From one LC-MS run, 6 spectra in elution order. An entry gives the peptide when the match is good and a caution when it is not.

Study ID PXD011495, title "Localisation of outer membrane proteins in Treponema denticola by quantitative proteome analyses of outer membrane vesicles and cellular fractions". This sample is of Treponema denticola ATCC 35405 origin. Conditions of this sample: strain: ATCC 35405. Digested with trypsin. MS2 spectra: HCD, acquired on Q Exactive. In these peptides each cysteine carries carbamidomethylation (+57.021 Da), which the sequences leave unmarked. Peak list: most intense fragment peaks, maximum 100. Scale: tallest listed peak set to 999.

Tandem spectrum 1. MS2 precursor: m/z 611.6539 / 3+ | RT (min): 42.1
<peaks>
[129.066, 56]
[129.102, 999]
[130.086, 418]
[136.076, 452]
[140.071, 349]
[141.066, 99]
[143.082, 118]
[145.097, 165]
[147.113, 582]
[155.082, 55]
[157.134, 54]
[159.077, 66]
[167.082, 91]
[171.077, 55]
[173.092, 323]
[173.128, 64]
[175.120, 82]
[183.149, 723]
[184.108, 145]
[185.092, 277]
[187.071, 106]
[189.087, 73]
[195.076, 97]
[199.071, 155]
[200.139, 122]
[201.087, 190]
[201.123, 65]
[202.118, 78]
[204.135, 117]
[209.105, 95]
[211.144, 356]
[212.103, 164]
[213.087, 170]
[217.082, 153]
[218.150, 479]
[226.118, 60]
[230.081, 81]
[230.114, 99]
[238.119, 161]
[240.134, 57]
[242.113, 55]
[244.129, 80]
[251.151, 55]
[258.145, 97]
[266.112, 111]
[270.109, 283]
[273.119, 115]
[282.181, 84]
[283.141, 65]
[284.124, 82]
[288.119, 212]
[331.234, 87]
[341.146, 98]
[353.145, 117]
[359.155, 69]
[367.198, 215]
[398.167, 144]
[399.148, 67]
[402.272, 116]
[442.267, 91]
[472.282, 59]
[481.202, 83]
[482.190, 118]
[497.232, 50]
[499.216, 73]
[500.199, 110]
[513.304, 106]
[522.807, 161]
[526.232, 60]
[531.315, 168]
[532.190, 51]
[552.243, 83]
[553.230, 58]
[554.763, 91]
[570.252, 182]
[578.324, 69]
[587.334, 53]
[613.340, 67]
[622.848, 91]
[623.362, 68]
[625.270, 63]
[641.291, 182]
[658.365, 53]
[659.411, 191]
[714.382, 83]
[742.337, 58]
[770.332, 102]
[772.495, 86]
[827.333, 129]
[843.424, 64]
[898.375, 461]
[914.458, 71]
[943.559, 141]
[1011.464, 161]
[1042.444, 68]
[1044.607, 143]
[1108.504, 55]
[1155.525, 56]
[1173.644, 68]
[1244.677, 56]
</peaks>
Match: QTADTAAETGNLKEAIAK with an M+1 precursor (confident, 99%)
PTMs: none | Calculated monoisotopic mass: 1830.9323 Da | Protein's organism: Treponema denticola | Observed mass: 1831.940 Da (M+1 peak)
Peak annotations:
147.113	y1
218.150	y2
331.234	y3
402.272	y4
531.315	y5
659.411	y6
772.495	y7
943.559	y9
472.282	y9^2
1044.607	y10
522.807	y10^2
1173.644	y11
587.334	y11^2
1244.677	y12
622.848	y12^2
658.365	y13^2
230.114	b2
843.424	b17^2
129.102	y1-H2O
130.086	y1-NH3
200.139	y2-H2O
201.123	y2-NH3
513.304	y5-H2O
578.324	y11-H2O^2
212.103	b2-H2O
213.087	b2-NH3
283.141	b3-H2O
284.124	b3-NH3
398.167	b4-H2O
399.148	b4-NH3
499.216	b5-H2O
500.199	b5-NH3
570.252	b6-H2O
641.291	b7-H2O
770.332	b8-H2O
1042.444	b11-H2O
1155.525	b12-H2O
202.118	a2
226.118	TAA-H2O internal
244.129	TAA internal
270.109	TAD-H2O internal
273.119	TGN internal
288.119	TAD internal
359.155	ADTA internal
442.267	LKEA internal

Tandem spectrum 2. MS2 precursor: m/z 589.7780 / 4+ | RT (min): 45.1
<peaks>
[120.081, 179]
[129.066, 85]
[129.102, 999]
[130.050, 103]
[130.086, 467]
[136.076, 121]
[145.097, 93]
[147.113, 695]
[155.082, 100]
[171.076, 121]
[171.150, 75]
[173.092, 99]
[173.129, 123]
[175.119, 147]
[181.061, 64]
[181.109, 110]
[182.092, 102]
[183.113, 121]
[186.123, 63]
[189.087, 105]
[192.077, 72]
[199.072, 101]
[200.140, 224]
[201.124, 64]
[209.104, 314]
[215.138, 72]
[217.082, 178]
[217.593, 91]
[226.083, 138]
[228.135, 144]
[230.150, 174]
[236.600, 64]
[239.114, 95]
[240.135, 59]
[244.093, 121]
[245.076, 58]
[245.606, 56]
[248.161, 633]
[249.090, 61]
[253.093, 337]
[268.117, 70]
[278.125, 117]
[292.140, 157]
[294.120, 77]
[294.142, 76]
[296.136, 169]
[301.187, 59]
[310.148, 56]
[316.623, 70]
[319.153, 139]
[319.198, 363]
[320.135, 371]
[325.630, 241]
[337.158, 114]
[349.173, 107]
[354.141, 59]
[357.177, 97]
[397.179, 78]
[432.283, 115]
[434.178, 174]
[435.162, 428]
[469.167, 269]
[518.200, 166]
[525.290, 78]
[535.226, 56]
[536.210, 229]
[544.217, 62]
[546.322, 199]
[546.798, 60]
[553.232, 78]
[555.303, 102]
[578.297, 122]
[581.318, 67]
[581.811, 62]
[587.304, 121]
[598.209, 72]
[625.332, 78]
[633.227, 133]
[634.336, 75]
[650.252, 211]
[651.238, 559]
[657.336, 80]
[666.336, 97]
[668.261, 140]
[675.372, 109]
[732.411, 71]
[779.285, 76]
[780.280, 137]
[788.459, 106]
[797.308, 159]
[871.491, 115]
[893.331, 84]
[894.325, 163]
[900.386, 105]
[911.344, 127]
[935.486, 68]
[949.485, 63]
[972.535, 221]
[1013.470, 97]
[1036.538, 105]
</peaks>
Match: QAHDTDENLSAHTM(ox)LENLATK with an M+1 precursor (confident, 99%)
PTMs: oxidation on M14 | Calculated monoisotopic mass: 2354.0809 Da | Protein's organism: Treponema denticola | Observed mass: 2355.083 Da (M+1 peak)
Peak annotations:
147.113	y1
248.161	y2
319.198	y3
432.283	y4
546.322	y5
675.372	y6
788.459	y7
935.486	y8
1036.538	y9
587.304	y10^2
666.336	y12^2
337.158	b3
553.232	b5
668.261	b6
797.308	b7
911.344	b8
129.102	y1-H2O
130.086	y1-NH3
230.150	y2-H2O
301.187	y3-H2O
871.491	y8-CH4SO
972.535	y9-CH4SO
555.303	y10-CH4SO^2
578.297	y10-H2O^2
634.336	y12-CH4SO^2
657.336	y12-H2O^2
182.092	b2-H2O
319.153	b3-H2O
320.135	b3-NH3
434.178	b4-H2O
435.162	b4-NH3
217.593	b4-H2O^2
535.226	b5-H2O
536.210	b5-NH3
268.117	b5-H2O^2
650.252	b6-H2O
651.238	b6-NH3
325.630	b6-H2O^2
779.285	b7-H2O
780.280	b7-NH3
893.331	b8-H2O
894.325	b8-NH3
145.097	AT-CO internal
155.082	AT-H2O internal
173.092	AT internal
173.129	LS-CO internal
181.109	AH-CO internal
183.113	LS-H2O internal
189.087	DT-CO internal
199.072	DT-H2O internal
200.140	NL-CO internal
201.124	LS internal
209.104	AH internal
217.082	DT internal
226.083	EN-H2O internal
228.135	NL internal
239.114	HT internal
244.093	EN internal
245.076	DE internal
249.090	TM(ox) internal
253.093	HD internal
278.125	SAH-H2O internal
296.136	SAH internal
354.141	HDT internal
357.177	ENL internal
469.167	HDTD internal

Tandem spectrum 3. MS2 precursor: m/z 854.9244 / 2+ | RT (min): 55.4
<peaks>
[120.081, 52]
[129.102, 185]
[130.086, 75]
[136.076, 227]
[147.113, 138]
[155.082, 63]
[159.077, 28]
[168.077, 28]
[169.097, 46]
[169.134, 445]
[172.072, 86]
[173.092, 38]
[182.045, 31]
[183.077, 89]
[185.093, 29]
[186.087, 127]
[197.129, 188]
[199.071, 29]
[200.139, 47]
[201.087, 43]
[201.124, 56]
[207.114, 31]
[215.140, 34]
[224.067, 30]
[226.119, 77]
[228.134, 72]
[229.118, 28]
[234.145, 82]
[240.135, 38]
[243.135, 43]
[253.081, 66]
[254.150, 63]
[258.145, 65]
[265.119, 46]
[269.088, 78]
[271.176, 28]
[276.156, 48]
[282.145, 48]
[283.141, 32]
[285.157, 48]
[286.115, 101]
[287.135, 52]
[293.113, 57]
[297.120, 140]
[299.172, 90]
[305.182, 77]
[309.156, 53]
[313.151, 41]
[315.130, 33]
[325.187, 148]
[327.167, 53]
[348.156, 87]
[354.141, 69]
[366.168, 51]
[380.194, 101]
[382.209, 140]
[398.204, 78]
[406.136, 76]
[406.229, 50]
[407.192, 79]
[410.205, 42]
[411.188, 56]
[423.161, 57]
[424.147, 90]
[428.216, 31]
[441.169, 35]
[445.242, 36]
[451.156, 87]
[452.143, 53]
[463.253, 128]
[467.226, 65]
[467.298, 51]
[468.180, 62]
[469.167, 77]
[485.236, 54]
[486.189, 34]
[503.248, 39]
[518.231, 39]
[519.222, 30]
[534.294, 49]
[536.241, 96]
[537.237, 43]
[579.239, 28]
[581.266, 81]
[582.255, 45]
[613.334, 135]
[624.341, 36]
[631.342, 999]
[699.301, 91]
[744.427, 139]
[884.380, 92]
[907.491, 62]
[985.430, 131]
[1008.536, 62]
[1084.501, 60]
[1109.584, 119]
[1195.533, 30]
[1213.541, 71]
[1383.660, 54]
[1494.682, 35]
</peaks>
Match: EANGN(deam)ITTYIPAGTASK (possible, 55%); else EANGNITTYIPAGTASK with an M+1 precursor (unlikely, 35%)
The 1 Da shift has two readings: isotope or deamidation.
Protein's organism: Treponema denticola | Observed mass: 1707.834 Da
Peak annotations for the first candidate:
147.113	y1
234.145	y2
305.182	y3
406.229	y4
463.253	y5
534.294	y6
631.342	y7
744.427	y8
907.491	y9
1008.536	y10
1109.584	y11
201.087	b2
315.130	b3
129.102	y1-H2O
130.086	y1-NH3
445.242	y5-H2O
613.334	y7-H2O
183.077	b2-H2O
297.120	b3-H2O
354.141	b4-H2O
469.167	b5-H2O
582.255	b6-H2O
173.092	a2
287.135	a3
226.119	PAG internal
327.167	PAGT internal
348.156	TTY-H2O internal
366.168	TTY internal
398.204	PAGTA internal
485.236	PAGTAS internal
136.076	immonium Y

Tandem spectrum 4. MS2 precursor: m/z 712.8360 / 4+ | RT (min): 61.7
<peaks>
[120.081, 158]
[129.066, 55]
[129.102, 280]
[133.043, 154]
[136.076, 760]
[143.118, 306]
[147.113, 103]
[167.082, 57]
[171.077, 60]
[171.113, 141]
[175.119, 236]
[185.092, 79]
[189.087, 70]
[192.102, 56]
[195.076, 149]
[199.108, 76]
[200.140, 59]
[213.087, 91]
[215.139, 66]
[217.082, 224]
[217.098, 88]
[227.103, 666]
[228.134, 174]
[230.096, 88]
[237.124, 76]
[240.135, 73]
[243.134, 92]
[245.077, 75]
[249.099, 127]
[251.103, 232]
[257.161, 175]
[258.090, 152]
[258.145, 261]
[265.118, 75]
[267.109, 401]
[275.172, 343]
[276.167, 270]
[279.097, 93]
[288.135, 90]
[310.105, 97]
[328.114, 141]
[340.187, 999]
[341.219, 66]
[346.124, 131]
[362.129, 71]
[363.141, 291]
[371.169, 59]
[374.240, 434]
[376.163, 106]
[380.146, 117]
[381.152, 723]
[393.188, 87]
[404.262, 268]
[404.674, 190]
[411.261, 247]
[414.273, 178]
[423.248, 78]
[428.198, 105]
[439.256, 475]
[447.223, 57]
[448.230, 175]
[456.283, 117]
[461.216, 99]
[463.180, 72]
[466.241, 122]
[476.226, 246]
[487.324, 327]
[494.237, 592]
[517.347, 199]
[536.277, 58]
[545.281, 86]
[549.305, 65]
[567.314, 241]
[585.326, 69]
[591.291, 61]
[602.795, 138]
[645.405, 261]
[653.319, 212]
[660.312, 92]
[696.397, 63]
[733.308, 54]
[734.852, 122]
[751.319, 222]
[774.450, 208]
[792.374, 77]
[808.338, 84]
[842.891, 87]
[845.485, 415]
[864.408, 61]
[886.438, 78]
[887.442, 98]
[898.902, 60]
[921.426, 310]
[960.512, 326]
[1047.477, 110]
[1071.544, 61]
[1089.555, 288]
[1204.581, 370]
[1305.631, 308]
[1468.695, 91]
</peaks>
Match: EHNIPCLGIETDYTDEDAEQLKTR with an M+1 precursor (confident, 99%)
PTMs: only the fixed ones | Calculated monoisotopic mass: 2846.3029 Da | Protein's organism: Treponema denticola | Observed mass: 2847.315 Da (M+1 peak)
Peak annotations:
175.119	y1
276.167	y2
404.262	y3
517.347	y4
645.405	y5
774.450	y6
845.485	y7
423.248	y7^2
960.512	y8
1089.555	y9
545.281	y9^2
1204.581	y10
602.795	y10^2
1305.631	y11
653.319	y11^2
1468.695	y12
734.852	y12^2
842.891	y14^2
267.109	b2
381.152	b3
494.237	b4
591.291	b5
751.319	b6
376.163	b6^2
864.408	b7
921.426	b8
461.216	b8^2
1071.544	y9-H2O
536.277	y9-H2O^2
898.902	y15-NH3^2
249.099	b2-H2O
363.141	b3-H2O
476.226	b4-H2O
733.308	b6-H2O
466.241	a4
143.118	LG-CO internal
171.113	LG internal
189.087	TD-CO internal
200.140	NI-CO internal
215.139	IE-CO internal
217.082	TD internal
228.134	NI internal
230.096	PC-CO internal
237.124	YT-CO internal
243.134	IE internal
245.077	DE internal
251.103	DY-CO internal
258.090	PC internal
265.118	YT internal
279.097	DY internal
328.114	ETD-H2O internal
346.124	ETD internal
380.146	TDY internal
428.198	PCLG internal
133.043	immonium C(cam)
136.076	immonium Y

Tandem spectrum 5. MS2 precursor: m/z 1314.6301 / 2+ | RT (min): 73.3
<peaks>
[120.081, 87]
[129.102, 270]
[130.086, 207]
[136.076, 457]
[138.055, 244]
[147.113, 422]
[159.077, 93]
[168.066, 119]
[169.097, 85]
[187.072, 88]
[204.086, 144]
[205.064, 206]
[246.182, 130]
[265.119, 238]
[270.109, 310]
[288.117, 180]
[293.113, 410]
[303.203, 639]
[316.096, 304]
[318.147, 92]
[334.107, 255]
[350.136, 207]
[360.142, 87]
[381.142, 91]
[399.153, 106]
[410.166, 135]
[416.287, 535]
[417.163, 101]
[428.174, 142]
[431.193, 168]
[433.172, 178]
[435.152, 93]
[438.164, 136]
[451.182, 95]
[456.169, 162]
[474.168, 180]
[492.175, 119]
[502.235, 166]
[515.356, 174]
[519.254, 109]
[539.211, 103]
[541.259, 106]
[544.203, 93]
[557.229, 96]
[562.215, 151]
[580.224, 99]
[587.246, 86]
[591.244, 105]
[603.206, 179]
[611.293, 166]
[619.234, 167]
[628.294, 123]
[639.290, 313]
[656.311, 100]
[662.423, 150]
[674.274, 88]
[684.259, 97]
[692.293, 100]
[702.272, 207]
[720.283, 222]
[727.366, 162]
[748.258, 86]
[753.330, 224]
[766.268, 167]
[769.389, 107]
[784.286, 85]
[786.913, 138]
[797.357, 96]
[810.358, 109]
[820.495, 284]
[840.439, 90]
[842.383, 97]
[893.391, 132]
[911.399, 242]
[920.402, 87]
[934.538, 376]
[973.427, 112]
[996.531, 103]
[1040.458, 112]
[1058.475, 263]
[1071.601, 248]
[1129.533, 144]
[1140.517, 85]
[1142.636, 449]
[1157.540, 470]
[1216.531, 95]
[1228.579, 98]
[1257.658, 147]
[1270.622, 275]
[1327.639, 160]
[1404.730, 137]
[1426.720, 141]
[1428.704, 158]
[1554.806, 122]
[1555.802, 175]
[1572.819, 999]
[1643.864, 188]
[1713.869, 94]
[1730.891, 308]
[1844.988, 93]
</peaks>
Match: YEGTEGM(ox)ISAPAFDAHNGTFVIGVK with an M+1 precursor (confident, 99%)
PTMs: oxidation on M7 | Calculated monoisotopic mass: 2626.2374 Da | Protein's organism: Treponema denticola | Observed mass: 2627.246 Da (M+1 peak)
Peak annotations:
147.113	y1
246.182	y2
303.203	y3
416.287	y4
515.356	y5
662.423	y6
820.495	y8
934.538	y9
1071.601	y10
1142.636	y11
1257.658	y12
1404.730	y13
1572.819	y15
786.913	y15^2
1643.864	y16
1730.891	y17
293.113	b2
350.136	b3
451.182	b4
580.224	b5
784.286	b7
129.102	y1-H2O
130.086	y1-NH3
1554.806	y15-H2O
1555.802	y15-NH3
1713.869	y17-NH3
433.172	b4-H2O
562.215	b5-H2O
619.234	b6-H2O
720.283	b7-CH4SO
766.268	b7-H2O
920.402	b9-CH4SO
265.119	a2
159.077	GT internal
169.097	AP internal
187.072	EG internal
205.064	GM(ox) internal
270.109	EGT-H2O internal
288.117	EGT internal
316.096	EGM(ox)-H2O internal
318.147	GM(ox)I internal
334.107	EGM(ox) internal
417.163	EGTE internal
431.193	PAFD internal
435.152	TEGM(ox) internal
639.290	PAFDAH internal
120.081	immonium F
136.076	immonium Y

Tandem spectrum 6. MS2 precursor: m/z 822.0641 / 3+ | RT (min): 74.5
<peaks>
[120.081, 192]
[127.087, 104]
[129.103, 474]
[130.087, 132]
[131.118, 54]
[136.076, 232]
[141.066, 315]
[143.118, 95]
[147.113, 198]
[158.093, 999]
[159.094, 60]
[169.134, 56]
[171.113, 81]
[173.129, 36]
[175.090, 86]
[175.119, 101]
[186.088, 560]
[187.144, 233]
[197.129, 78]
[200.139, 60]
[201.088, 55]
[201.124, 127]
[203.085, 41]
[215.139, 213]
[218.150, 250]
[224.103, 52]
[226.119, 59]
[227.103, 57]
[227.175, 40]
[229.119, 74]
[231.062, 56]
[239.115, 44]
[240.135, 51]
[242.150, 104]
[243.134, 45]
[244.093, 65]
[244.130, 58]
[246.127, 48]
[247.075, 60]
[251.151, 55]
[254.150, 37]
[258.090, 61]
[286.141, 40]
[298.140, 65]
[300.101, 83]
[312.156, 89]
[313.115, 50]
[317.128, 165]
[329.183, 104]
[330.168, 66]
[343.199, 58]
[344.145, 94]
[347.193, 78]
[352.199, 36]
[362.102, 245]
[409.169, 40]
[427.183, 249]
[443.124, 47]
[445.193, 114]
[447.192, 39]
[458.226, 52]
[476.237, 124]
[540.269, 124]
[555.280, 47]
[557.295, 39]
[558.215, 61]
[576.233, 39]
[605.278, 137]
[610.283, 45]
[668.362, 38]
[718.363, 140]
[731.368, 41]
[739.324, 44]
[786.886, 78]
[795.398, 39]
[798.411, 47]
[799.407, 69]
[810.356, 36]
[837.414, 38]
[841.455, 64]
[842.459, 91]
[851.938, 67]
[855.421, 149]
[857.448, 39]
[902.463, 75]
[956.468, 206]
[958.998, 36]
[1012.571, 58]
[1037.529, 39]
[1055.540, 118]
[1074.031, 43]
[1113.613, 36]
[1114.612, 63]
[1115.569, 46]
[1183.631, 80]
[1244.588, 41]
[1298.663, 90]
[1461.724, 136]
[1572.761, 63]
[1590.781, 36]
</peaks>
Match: NAMDDLTLQYDKVTHLEEEAK with an M+1 precursor (confident, 99%)
PTMs: none | Calculated monoisotopic mass: 2462.1635 Da | Protein's organism: Treponema denticola | Observed mass: 2463.170 Da (M+1 peak)
Peak annotations:
147.113	y1
218.150	y2
347.193	y3
476.237	y4
605.278	y5
718.363	y6
855.421	y7
956.468	y8
1055.540	y9
1183.631	y10
1298.663	y11
1461.724	y12
731.368	y12^2
795.398	y13^2
851.938	y14^2
902.463	y15^2
958.998	y16^2
1074.031	y18^2
186.088	b2
317.128	b3
129.103	y1-H2O
130.087	y1-NH3
200.139	y2-H2O
201.124	y2-NH3
329.183	y3-H2O
330.168	y3-NH3
458.226	y4-H2O
837.414	y7-H2O
1037.529	y9-H2O
1572.761	y13-NH3
786.886	y13-NH3^2
300.101	b3-NH3
158.093	a2
175.090	AM-CO internal
187.144	LT-CO internal
197.129	LT-H2O internal
201.088	EA internal
203.085	AM internal
215.139	LT internal
229.119	DL internal
231.062	DD internal
239.115	TH internal
242.150	LQ internal
243.134	LE internal
244.130	DK internal
247.075	MD internal
251.151	HL internal
343.199	TLQ internal
344.145	DDL internal
352.199	THL internal
362.102	MDD internal
445.193	DDLT internal
136.076	immonium Y
159.094	a2 iso1